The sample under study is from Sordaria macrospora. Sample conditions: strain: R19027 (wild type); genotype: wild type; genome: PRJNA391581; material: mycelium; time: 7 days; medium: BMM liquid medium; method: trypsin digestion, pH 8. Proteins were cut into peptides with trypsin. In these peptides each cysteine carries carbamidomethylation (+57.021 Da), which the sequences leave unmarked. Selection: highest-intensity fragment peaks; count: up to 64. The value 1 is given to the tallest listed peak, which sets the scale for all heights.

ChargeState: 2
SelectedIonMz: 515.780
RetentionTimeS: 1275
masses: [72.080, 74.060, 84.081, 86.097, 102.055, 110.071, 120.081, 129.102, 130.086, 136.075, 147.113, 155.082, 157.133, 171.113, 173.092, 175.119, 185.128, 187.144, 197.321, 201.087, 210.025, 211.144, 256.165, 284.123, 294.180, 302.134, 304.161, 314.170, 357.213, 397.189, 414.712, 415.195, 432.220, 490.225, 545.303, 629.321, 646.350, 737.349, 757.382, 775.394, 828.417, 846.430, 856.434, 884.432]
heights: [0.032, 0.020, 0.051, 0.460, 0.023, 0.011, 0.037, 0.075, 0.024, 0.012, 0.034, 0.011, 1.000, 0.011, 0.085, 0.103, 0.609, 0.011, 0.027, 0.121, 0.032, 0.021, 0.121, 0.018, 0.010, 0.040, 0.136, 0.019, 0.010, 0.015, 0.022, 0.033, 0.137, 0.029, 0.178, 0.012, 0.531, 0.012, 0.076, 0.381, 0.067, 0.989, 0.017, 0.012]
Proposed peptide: ALAETLQER
Posterior probability: 99%
Mods: none
Formula: C43H75N13O16
Calculated mass: 1029.5455 Da
Backbone bonds with an ion: 7 of 8
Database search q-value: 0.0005
Taxon: Sordaria macrospora
Peak assignments: 175.12 y1, 304.16 y2, 432.22 y3, 545.30 y4, 646.35 y5, 775.39 y6, 846.43 y7, 185.13 b2, 256.17 b3, 856.43 b8, 415.20 y3-NH3, 629.32 y5-NH3, 757.38 y6-H2O, 828.42 y7-H2O, 414.71 y7-H2O 2+, 157.13 a2, 173.09 int(AE-CO), 201.09 int(AE), 284.12 int(AET-H2O), 302.13 int(AET), 314.17 int(LAE), 74.06 immonium T, 86.10 immonium L/I, 102.06 immonium E